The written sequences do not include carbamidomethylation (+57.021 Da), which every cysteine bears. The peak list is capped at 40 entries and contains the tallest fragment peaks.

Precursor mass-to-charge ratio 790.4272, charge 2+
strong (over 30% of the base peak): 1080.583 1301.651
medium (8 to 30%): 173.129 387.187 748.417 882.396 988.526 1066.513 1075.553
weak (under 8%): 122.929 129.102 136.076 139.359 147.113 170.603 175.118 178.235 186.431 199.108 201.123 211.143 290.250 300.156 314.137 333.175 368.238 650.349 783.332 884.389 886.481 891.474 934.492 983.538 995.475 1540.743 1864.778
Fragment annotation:
y1-H2O	129.102
y1	147.113
a2	173.129
b2	201.123
internal LP	211.143
internal LGE	300.156
y3	333.175
b4	387.187
y6	650.349
y8	886.481
y9	983.538
y10	1080.583
Ranking:
#1 SLGELPPHVFAVADK: high, 99%
Modifications: none
Calculated mass: 1578.8406 Da
Precursor mass error: -0.5 ppm
Explained intensity: 48%
Organism: Trichoplusia ni

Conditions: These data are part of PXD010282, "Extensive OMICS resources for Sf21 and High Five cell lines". The study's record names Spodoptera frugiperda and Trichoplusia ni. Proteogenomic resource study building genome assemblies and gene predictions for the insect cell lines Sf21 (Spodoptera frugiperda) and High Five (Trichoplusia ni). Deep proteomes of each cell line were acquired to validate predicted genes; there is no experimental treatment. Conditions of this sample: strain: High Five; material: cells; extract: tryptic peptides, high pH reversed-phase prefractionated; method: MaxQuant Andromeda peak list, HCD FTMS. The protease here was trypsin. Multiply charged fragments may be listed at their singly charged m/z, since the data were charge-deconvoluted.